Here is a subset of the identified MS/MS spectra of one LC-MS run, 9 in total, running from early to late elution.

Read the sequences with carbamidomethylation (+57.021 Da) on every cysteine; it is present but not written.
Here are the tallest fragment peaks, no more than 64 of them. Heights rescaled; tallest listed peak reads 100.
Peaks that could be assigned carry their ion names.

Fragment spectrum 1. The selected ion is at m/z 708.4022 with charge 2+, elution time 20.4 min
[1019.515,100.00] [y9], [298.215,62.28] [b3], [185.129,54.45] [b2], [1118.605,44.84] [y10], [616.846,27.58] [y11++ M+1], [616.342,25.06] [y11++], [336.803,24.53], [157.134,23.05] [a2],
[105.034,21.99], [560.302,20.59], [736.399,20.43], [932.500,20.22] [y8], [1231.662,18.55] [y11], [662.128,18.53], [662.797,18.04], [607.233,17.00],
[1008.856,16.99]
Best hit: AILVSGNKNKSER [strong]
Elemental formula: C59H106N20O20
Precursor mass error: +0.4 ppm
Backbone bonds with an ion: 4 of 12
Taxon: Trypanosoma cruzi

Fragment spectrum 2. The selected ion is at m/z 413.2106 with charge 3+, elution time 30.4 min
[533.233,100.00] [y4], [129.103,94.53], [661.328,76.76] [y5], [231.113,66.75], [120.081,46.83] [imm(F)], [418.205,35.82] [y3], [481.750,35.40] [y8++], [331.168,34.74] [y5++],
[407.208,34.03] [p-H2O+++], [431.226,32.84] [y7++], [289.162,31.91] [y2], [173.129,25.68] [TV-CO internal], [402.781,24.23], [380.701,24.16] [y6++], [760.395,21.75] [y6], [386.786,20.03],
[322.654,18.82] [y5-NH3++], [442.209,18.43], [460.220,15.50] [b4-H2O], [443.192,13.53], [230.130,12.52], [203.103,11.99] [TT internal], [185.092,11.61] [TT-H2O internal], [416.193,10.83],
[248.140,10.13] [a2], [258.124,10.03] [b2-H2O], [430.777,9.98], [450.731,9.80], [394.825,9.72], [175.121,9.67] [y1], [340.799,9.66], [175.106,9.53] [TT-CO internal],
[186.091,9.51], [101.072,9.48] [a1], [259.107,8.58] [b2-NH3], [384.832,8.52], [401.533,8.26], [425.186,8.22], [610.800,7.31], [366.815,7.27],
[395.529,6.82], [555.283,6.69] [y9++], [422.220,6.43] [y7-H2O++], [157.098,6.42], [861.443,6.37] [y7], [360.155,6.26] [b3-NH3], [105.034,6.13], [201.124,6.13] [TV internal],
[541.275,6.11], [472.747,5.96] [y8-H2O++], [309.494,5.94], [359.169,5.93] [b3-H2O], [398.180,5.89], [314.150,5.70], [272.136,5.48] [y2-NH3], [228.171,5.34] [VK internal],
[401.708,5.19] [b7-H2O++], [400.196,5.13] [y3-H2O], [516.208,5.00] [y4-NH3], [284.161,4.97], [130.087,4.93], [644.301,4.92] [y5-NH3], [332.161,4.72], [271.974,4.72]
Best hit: QFTTVKDENR [very strong]
Elemental formula: C52H84N16O19
Precursor mass error: +0.1 ppm
Backbone bonds with an ion: 9 of 9

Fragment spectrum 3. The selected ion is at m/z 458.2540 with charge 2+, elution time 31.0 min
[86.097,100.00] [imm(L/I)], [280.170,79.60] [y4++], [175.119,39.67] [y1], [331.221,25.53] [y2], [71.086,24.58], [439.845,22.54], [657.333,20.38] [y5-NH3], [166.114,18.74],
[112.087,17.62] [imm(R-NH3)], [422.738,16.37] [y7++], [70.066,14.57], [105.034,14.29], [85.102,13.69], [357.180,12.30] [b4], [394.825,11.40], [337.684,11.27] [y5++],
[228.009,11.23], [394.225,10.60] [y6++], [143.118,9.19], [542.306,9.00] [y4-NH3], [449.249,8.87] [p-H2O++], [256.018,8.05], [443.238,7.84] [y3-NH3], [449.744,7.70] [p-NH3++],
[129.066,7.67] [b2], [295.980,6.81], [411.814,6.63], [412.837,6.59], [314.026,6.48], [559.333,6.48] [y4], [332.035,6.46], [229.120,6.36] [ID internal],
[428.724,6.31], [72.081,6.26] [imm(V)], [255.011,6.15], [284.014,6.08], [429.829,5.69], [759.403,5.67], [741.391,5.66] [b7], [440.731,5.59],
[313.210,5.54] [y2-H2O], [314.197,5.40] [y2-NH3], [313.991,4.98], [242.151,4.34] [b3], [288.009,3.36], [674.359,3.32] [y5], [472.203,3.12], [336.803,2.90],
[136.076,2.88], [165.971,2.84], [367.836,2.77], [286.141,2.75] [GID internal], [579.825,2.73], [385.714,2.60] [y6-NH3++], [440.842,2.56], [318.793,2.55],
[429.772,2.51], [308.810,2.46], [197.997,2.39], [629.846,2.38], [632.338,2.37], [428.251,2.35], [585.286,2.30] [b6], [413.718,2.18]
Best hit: AGIDVERR [very strong]
Elemental formula: C37H66N14O13
Precursor mass error: +0.1 ppm
Backbone bonds with an ion: 6 of 7

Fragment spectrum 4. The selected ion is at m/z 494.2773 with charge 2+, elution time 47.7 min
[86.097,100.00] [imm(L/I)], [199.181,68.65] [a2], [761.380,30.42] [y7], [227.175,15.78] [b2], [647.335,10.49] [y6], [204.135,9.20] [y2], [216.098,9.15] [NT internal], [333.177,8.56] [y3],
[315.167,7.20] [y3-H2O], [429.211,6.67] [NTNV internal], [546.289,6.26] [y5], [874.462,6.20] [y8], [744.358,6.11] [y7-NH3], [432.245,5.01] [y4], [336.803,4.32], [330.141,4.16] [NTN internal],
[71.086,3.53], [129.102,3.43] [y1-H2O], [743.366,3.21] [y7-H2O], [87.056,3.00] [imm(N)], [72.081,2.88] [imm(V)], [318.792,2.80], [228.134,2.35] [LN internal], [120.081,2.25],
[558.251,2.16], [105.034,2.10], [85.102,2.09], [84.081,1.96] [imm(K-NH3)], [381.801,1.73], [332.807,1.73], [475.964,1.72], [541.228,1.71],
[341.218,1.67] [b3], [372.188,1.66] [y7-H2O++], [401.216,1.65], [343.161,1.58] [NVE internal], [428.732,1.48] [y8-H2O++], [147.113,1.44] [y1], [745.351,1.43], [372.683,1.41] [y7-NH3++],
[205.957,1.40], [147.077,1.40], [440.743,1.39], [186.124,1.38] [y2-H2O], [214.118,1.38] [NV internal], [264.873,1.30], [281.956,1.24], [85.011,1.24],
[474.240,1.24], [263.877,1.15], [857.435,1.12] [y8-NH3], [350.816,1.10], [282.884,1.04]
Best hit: LLNTNVEGK [very strong]
Elemental formula: C42H74N12O15
Precursor mass error: +0.4 ppm
Backbone bonds with an ion: 8 of 8

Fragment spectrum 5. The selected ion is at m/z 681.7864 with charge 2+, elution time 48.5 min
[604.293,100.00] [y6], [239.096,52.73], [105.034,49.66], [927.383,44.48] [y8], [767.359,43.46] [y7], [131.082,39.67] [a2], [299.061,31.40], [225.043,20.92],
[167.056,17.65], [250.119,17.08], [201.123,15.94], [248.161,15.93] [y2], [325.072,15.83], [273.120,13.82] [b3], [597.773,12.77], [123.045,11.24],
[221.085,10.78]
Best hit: SANYCYPSGDTK [strong]
Elemental formula: C57H83N15O22S
Precursor mass error: +1.8 ppm
Backbone bonds with an ion: 5 of 11
Taxon: Trypanosoma cruzi

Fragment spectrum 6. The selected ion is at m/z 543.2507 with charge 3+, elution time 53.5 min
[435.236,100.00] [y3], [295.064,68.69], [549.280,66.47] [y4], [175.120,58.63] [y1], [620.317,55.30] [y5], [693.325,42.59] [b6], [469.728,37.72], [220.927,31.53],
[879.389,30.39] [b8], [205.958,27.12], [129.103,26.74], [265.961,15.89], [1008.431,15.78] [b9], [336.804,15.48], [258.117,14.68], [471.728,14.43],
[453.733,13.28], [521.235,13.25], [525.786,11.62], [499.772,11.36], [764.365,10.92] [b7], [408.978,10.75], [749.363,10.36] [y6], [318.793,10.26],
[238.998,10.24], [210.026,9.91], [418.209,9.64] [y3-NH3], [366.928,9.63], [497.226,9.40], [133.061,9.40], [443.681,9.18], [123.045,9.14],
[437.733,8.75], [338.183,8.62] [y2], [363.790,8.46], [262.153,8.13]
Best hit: KANYTDADEANPYR [very strong]
Elemental formula: C69H102N20O26
Precursor mass error: +1.8 ppm
Backbone bonds with an ion: 8 of 13

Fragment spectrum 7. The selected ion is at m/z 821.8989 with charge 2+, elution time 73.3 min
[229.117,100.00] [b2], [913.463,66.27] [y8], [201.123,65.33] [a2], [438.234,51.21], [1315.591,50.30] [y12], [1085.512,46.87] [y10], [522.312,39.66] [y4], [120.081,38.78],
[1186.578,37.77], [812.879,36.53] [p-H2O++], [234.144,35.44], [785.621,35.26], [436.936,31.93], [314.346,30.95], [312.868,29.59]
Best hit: EVVETGDGGYNPLHR [strong]
Elemental formula: C70H107N21O25
Precursor mass error: +5.2 ppm
Backbone bonds with an ion: 5 of 14

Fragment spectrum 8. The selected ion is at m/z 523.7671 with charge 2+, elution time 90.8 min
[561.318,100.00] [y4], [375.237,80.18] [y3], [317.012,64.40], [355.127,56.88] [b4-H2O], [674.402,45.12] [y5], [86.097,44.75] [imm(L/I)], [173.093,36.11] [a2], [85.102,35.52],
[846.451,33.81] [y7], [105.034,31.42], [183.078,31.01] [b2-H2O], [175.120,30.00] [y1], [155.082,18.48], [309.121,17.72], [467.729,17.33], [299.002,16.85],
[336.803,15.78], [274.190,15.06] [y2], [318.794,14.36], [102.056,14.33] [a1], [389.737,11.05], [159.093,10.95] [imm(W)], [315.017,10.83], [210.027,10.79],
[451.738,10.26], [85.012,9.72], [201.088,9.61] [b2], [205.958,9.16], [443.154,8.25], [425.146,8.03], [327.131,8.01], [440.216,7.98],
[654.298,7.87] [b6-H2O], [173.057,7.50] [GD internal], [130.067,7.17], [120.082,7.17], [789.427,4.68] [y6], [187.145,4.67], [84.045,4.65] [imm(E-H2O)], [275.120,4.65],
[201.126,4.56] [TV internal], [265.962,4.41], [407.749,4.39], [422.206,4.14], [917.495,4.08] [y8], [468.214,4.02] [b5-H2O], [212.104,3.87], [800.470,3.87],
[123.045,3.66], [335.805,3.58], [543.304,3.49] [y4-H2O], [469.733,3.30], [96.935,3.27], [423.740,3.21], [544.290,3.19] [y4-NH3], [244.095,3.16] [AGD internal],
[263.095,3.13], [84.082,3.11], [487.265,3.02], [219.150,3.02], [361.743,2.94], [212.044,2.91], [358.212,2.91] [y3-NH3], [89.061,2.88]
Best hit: EAGDLWTVR [very strong]
Elemental formula: C46H71N13O15
Precursor mass error: +0.4 ppm
Backbone bonds with an ion: 8 of 8
Taxon: Trypanosoma cruzi

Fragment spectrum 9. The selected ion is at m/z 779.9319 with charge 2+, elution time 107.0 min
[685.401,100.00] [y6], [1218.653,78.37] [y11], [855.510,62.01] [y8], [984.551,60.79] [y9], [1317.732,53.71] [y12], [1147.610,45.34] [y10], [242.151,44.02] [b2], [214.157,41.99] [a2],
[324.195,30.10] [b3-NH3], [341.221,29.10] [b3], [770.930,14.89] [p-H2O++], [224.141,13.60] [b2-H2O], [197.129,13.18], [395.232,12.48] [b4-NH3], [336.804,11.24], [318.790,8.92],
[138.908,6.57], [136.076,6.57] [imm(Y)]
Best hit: QLVAYEGIPTNVVR [strong]
Elemental formula: C70H115N19O21
Precursor mass error: -1.4 ppm
Backbone bonds with an ion: 6 of 13

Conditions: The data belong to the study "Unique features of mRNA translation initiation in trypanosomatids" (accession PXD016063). Organisms in this study: Leishmania tarentolae and Trypanosoma cruzi strain CL Brener. Proteins precipitated with ammonium acetate in methanol, trypsin digested, analysed by nanoLC-MS/MS on a Q Exactive Plus with EASY-nLC 1000. Enzymatic digestion was performed using trypsin.